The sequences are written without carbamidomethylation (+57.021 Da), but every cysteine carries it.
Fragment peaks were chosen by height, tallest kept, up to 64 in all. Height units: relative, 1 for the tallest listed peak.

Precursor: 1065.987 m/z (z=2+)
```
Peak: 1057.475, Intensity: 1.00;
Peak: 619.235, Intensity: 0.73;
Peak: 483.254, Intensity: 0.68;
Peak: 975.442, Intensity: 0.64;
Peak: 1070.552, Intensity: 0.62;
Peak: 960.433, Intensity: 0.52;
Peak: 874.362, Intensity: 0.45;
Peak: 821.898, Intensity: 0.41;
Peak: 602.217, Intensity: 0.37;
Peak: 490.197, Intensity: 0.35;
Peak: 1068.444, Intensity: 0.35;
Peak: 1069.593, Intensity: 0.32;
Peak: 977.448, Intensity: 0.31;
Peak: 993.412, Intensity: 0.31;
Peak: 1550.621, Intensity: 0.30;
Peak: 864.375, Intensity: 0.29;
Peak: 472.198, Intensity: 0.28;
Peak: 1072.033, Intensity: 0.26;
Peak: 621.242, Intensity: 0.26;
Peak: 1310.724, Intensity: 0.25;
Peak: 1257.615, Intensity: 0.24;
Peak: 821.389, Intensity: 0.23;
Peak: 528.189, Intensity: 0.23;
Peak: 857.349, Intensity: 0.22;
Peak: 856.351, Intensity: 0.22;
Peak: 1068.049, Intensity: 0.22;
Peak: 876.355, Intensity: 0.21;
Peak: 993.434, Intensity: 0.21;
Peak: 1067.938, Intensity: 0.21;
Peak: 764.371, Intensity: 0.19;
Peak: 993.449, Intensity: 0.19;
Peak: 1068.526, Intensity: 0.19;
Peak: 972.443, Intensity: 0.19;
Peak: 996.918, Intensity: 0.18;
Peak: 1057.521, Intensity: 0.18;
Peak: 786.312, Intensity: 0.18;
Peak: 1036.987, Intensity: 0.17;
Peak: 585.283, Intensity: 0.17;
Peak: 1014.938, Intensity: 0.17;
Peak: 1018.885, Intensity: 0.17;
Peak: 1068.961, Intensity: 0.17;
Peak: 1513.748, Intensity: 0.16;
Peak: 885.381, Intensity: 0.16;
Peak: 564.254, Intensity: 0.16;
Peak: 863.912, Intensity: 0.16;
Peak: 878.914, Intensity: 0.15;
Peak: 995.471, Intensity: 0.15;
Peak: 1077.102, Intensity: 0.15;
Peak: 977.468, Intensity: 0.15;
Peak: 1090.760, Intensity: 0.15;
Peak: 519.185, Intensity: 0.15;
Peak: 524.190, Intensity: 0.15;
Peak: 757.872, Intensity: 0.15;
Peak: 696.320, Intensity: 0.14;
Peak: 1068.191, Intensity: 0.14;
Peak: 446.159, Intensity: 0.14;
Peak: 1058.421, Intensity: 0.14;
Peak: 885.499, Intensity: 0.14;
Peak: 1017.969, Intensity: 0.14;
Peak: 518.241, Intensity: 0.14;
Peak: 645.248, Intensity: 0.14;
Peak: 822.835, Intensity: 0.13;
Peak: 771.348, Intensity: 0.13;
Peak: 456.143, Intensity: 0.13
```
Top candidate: NPYDEPSAPGKPEVSDWDK
Certainty: highly likely, 90%
Modified residues: none; Molecular formula: C94H135N23O34; Intensity explained: 34%; Backbone bonds with an ion: 6 of 18
Peak labels:
| m/z | ion |
|---|---|
| 975.442 | y8 |
| 1257.615 | y11 |
| 821.389 | y15(2+) |
| 878.914 | y16(2+) |
| 960.433 | y17(2+) |
| 490.197 | b4 |
| 619.235 | b5 |
| 874.362 | b8 |
| 602.217 | b5-17 |
| 856.351 | b8-18 |
| 1057.475 | parent-17(2+) |
| 821.898 | y15(2+) iso1 |
| 857.349 | b8-18 iso1 |

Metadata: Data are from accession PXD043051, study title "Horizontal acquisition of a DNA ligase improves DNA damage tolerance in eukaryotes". The specimen is from Adineta vaga. Recorded for this sample: material: whole animal soluble protein extract. The digestion used trypsin. Run on timsTOF Pro.